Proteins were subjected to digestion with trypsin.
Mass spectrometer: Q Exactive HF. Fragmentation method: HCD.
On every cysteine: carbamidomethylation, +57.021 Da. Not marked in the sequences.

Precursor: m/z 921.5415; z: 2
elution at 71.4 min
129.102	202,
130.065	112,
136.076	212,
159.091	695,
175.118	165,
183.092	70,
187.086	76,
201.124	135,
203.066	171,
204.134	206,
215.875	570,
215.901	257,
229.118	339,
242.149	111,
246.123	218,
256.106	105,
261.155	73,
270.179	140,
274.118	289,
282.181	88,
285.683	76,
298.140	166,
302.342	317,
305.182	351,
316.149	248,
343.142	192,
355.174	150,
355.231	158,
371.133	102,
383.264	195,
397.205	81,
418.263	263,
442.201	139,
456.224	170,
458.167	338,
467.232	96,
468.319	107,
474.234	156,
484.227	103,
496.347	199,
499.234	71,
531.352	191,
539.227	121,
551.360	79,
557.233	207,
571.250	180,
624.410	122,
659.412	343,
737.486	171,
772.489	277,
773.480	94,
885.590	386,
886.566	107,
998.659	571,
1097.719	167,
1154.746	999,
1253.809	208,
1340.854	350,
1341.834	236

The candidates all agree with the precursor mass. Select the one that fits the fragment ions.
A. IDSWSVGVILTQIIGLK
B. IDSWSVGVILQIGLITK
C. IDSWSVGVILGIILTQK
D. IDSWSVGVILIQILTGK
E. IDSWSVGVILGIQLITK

D, that is, IDSWSVGVILIQILTGK.

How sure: very high
Peak assignments: y1-H2O = 129.102, imm W = 159.091, a2 = 201.124, internal-DS = 203.066, y2 = 204.134, b2 = 229.118, internal-IQ = 242.149, internal-SW-CO = 246.123, internal-SW-H2O = 256.106, internal-GVI = 270.179, internal-SW = 274.118, b3-H2O = 298.140, y3 = 305.182, b3 = 316.149, internal-LIQ = 355.231, internal-GVIL = 383.264, y4 = 418.263, internal-ILIQ = 468.319, b4-H2O = 484.227, y5 = 531.352, b5-H2O = 571.250, y6 = 659.412, y7 = 772.489, y8 = 885.590, y9 = 998.659, y10 = 1097.719, y11 = 1154.746, y12 = 1253.809, y13 = 1340.854